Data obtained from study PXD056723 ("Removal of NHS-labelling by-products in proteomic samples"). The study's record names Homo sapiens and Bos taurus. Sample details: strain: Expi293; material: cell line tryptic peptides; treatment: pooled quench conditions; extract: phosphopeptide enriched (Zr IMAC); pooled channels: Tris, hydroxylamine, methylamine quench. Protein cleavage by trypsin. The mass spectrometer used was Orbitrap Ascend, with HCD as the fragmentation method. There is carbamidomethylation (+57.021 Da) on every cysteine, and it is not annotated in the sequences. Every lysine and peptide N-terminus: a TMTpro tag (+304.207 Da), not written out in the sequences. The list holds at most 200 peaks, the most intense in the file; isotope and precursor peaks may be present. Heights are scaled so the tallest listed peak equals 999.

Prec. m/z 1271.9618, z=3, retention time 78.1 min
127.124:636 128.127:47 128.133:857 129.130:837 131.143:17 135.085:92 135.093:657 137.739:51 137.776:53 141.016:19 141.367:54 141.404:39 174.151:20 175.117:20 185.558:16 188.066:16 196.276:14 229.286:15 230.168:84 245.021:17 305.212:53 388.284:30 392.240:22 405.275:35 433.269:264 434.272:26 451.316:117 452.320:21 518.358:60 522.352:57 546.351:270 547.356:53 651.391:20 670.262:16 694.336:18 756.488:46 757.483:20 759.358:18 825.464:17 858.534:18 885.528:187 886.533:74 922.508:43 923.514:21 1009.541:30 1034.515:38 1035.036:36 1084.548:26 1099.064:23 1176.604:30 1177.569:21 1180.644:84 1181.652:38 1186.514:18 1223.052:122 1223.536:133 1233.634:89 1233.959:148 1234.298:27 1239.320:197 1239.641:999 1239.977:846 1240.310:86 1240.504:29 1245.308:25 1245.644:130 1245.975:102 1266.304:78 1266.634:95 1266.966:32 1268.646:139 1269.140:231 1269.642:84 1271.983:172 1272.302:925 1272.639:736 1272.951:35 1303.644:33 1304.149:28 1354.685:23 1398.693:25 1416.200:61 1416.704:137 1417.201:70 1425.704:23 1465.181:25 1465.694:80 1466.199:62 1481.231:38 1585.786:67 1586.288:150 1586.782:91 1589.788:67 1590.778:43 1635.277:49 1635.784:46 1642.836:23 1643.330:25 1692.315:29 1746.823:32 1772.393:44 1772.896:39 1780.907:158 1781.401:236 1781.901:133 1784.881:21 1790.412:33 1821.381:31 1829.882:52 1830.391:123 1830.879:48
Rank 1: QLPLEPES[+79.9663]PSGQVGPRPAPPQEESPSSEAK
ID confidence: very strong
Mods: phosphorylation on S8
Monoisotopic mass: 3812.9119 Da
Mass error: -12.7 ppm
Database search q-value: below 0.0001
Protein's organism: Homo sapiens
Order not fixed by the main ion series: P3-L4, P6-S8, P9-S10, G11-V13, G14-A18, P19-E23
Fragment annotation: 128.133 is reporter ion, 129.130 is reporter ion, 127.124 is reporter ion, 546.351 is b2, 433.269 is b1, 1269.140 is y22^2 iso1, 1239.320 is precursor-H3PO4^3, 885.528 is b5, 1586.288 is y28-H3PO4^2 iso1, 1268.646 is y22^2, 1416.704 is y25-H3PO4^2 iso1, 451.316 is y1, 1266.634 is precursor-NH3^3 iso1, 1586.782 is y28-H3PO4^2 iso2, 1269.642 is y22^2 iso2, 1180.644 is b8-H3PO4, 1465.694 is y25^2 iso1, 1266.304 is precursor-NH3^3, 886.533 is b5 iso1, 1417.201 is y25-H3PO4^2 iso2, 1585.786 is y28-H3PO4^2, 1589.788 is y12, 1466.199 is y25^2 iso2, 1416.200 is y25-H3PO4^2, 518.358 is a2, 522.352 is y2, 547.356 is b2 iso1, 305.212 is tag ion, 128.127 is reporter ion, 756.488 is b4, 1590.778 is y12 iso1, 922.508 is y6, 1181.652 is b8-H3PO4 iso1, 1034.515 is y17^2, 405.275 is a1, 1266.966 is precursor-NH3^3 iso2, 1746.823 is b13, 1009.541 is y7, 1176.604 is y20^2, 434.272 is b1 iso1, 1465.181 is y25^2, 452.320 is y1 iso1, 923.514 is y6 iso1, 651.391 is y3, 131.143 is reporter ion, 825.464 is y5